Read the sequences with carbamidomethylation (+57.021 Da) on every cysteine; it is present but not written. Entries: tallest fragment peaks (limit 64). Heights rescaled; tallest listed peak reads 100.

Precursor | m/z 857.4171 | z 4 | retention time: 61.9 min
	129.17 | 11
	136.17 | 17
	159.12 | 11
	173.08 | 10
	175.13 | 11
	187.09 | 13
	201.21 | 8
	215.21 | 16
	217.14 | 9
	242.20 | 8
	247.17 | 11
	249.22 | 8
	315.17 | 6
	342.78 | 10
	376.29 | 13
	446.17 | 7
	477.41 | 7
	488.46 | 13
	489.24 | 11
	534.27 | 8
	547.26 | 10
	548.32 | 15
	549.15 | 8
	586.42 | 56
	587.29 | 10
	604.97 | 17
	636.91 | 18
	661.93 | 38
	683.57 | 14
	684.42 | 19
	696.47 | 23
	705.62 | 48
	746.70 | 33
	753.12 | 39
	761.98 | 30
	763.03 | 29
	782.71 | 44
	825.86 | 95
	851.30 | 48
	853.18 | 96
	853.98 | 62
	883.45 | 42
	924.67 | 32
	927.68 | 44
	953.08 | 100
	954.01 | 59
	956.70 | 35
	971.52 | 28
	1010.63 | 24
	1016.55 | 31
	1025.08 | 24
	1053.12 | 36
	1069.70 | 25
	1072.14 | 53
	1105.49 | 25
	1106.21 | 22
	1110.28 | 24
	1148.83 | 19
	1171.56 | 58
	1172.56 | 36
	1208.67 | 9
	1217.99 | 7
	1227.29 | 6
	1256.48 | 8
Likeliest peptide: DMELAHRELLNSLGGESSGGTTPVGSFHTEAAR
Estimated confidence: very high, 99%
PTMs: none
Theoretical neutral mass: 3425.6270 Da
Share of listed intensity explained: 43%
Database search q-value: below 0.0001
Protein: Rho guanine nucleotide exchange factor 11 (Arhgef11, Q68FM7)
Residues: 1471-1503
Measured neutral mass: 3425.639 Da
Residues the ladder does not order: D1-M2, L4-A5, H6-L9, G15-E16, S17-T21, P23-V24, G25-F27
Ion assignments:
175.13 → y1
159.12 → y3++
446.17 → y4
547.26 → y5
684.42 → y6
342.78 → y6++
488.46 → y9++
1171.56 → y11
586.42 → y11++
636.91 → y12++
924.67 → y19++
953.08 → y20++
1053.12 → y22++
1110.28 → y23++
956.70 → y28+++
247.17 → b2
376.29 → b3
548.32 → b9++
1208.67 → b10
604.97 → b10++
661.93 → b11++
705.62 → b12++
761.98 → b13++
883.45 → b16++
753.12 → b22+++ or b13-H2O++
1172.56 → y11 M+1

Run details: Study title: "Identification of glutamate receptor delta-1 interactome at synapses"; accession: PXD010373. The origin of the sample is Mus musculus. Sample conditions: strain: Swiss; material: brain synaptic membrane fraction; time: postnatal day 15; extract: immunoprecipitation, on-bead tryptic digest. The digest was prepared with trypsin. Setup: Orbitrap Fusion Lumos, HCD. Low-resolution MS/MS; allow 0.5 m/z on fragment masses.